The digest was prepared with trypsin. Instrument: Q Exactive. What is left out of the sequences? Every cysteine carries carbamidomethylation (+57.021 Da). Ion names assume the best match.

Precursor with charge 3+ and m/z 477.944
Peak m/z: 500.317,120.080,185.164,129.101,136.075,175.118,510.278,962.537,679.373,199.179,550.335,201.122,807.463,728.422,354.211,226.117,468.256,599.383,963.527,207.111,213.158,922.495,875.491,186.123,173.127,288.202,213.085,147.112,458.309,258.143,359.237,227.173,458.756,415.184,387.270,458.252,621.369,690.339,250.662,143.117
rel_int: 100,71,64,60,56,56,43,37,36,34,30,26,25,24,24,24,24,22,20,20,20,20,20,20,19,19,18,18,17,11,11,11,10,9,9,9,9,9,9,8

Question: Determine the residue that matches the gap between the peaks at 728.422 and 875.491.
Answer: Here the gap is 147.069, a match for phenylalanine (F) with its residue mass of 147.068.

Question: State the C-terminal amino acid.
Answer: Lysine, written K.

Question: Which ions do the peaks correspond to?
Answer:
imm F	120.080
y1-H2O	129.101
y1	147.112
a2	185.164
b2	213.158
internal-PAG	226.117
y5^2	250.662
internal-LSG	258.143
internal-PAGK	354.211
y5	500.317
y6	599.383
y7	728.422
y8	875.491

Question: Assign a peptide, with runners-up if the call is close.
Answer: {"VLSGISFEVPAGKK": 0.99}
Likely co-fragmented peptide: FKVEEGVVPDKEYVLR/4 at m/z 477.51, with y1 175.118, y2 288.202, y3 387.270, y4 550.335, y5 679.373, b6 690.339, y6 807.463, y7 922.495